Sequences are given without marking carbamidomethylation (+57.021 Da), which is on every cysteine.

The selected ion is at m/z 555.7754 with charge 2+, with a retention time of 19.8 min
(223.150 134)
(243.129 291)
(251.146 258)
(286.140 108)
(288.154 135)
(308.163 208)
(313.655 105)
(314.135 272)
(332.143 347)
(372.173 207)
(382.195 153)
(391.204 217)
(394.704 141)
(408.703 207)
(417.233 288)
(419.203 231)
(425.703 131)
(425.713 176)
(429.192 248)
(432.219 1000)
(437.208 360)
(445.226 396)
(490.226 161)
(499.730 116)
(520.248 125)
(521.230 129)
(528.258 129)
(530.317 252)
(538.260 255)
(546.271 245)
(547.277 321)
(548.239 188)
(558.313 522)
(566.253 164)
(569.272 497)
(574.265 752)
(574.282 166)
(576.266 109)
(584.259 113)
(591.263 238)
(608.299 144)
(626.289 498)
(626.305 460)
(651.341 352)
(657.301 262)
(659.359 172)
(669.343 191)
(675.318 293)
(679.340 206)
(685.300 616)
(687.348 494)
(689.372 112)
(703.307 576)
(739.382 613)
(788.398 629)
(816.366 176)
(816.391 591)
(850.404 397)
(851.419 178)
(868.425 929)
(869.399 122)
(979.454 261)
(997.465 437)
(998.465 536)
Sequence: LEELGHHIY 99%
PTMs: none
Elemental formula: C51H75N13O15
Calculated mass: 1109.5506 Da
Error: -12.9 ppm
Explained intensity: 50%
Bonds covered: 7 of 8
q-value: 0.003
Observed mass: 1109.536 Da
Termini: one end was not made by the enzyme
Peak assignments: b2 (243.129) | y5^2 (313.655) | internal GHH (332.143) | b3 (372.173) | b7^2 (408.703) | y7-H2O^2 (425.713) | internal EELG (429.192) | y3 (432.219) | internal ELGH (437.208) | internal LGHH (445.226) | y8-H2O^2 (490.226) | p-NH3^2 (547.277) | y4 (569.272) | y5 (626.305) | a6 (651.341) | b6 (679.340) | y6 (739.382) | a7 (788.398) | b7 (816.391) | y7-H2O (850.404) | y7 (868.425) | y8-H2O (979.454) | y8 (997.465) | y8+i (998.465)

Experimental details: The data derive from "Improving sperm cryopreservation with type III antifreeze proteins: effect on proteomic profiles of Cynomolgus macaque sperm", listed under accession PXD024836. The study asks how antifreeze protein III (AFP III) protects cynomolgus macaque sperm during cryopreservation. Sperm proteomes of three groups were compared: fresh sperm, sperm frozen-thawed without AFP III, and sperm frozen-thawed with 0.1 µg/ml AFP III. Experimental condition: organism: Macaca fascicularis; material: sperm. Enzymatic digestion was performed using trypsin. Measurements were performed with timsTOF Pro as the instrument.